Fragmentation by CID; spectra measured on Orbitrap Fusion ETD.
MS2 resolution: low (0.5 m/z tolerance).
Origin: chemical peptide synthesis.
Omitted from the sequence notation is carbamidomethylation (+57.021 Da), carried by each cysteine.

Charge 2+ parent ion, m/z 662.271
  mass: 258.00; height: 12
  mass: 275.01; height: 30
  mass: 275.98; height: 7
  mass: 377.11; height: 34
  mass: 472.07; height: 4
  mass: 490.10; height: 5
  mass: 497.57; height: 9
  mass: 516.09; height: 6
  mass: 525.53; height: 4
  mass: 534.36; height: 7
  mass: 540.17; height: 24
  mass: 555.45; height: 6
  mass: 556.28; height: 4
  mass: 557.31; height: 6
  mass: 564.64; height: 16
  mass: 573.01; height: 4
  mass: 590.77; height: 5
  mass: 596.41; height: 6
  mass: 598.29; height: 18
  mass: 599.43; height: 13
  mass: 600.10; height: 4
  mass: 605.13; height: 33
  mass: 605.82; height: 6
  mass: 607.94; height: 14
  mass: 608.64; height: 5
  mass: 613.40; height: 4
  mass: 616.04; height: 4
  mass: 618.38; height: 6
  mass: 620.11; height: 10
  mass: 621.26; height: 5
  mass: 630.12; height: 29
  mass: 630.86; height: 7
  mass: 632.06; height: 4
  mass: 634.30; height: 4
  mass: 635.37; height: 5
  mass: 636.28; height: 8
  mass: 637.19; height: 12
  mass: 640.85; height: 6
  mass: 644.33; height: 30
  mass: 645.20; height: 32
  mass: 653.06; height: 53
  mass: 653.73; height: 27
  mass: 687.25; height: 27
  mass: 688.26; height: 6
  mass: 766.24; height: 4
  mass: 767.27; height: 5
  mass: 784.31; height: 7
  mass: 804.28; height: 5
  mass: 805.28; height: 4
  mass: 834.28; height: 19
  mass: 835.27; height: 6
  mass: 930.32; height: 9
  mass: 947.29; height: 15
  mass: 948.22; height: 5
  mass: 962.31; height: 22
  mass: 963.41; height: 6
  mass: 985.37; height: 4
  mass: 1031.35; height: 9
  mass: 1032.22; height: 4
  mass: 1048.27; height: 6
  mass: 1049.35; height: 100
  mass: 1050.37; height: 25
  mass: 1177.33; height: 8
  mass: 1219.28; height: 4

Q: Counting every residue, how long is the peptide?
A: Residues: 10.

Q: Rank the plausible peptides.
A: NCSQM[Oxidation]FYTEK (very high, 99%)

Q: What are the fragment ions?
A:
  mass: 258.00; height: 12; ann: b2-NH3
  mass: 275.01; height: 30; ann: b2
  mass: 275.98; height: 7; ann: none
  mass: 377.11; height: 34; ann: y3
  mass: 472.07; height: 4; ann: b4-H2O
  mass: 490.10; height: 5; ann: b4
  mass: 497.57; height: 9; ann: none
  mass: 516.09; height: 6; ann: none
  mass: 525.53; height: 4; ann: none
  mass: 534.36; height: 7; ann: none
  mass: 540.17; height: 24; ann: y4
  mass: 555.45; height: 6; ann: none
  mass: 556.28; height: 4; ann: none
  mass: 557.31; height: 6; ann: none
  mass: 564.64; height: 16; ann: none
  mass: 573.01; height: 4; ann: none
  mass: 590.77; height: 5; ann: none
  mass: 596.41; height: 6; ann: none
  mass: 598.29; height: 18; ann: none
  mass: 599.43; height: 13; ann: none
  mass: 600.10; height: 4; ann: none
  mass: 605.13; height: 33; ann: y9++
  mass: 605.82; height: 6; ann: none
  mass: 607.94; height: 14; ann: none
  mass: 608.64; height: 5; ann: none
  mass: 613.40; height: 4; ann: none
  mass: 616.04; height: 4; ann: none
  mass: 618.38; height: 6; ann: none
  mass: 620.11; height: 10; ann: b5-NH3
  mass: 621.26; height: 5; ann: none
  mass: 630.12; height: 29; ann: none
  mass: 630.86; height: 7; ann: none
  mass: 632.06; height: 4; ann: none
  mass: 634.30; height: 4; ann: none
  mass: 635.37; height: 5; ann: none
  mass: 636.28; height: 8; ann: none
  mass: 637.19; height: 12; ann: b5
  mass: 640.85; height: 6; ann: none
  mass: 644.33; height: 30; ann: none
  mass: 645.20; height: 32; ann: none
  mass: 653.06; height: 53; ann: p-H2O++
  mass: 653.73; height: 27; ann: none
  mass: 687.25; height: 27; ann: y5
  mass: 688.26; height: 6; ann: y5 13C
  mass: 766.24; height: 4; ann: b6-H2O
  mass: 767.27; height: 5; ann: b6-NH3
  mass: 784.31; height: 7; ann: b6
  mass: 804.28; height: 5; ann: none
  mass: 805.28; height: 4; ann: none
  mass: 834.28; height: 19; ann: y6
  mass: 835.27; height: 6; ann: y6 13C
  mass: 930.32; height: 9; ann: b7-NH3
  mass: 947.29; height: 15; ann: b7
  mass: 948.22; height: 5; ann: b7 13C
  mass: 962.31; height: 22; ann: y7
  mass: 963.41; height: 6; ann: y7 13C
  mass: 985.37; height: 4; ann: none
  mass: 1031.35; height: 9; ann: y8-H2O or b8-NH3
  mass: 1032.22; height: 4; ann: none
  mass: 1048.27; height: 6; ann: b8
  mass: 1049.35; height: 100; ann: y8
  mass: 1050.37; height: 25; ann: y8 13C
  mass: 1177.33; height: 8; ann: b9
  mass: 1219.28; height: 4; ann: none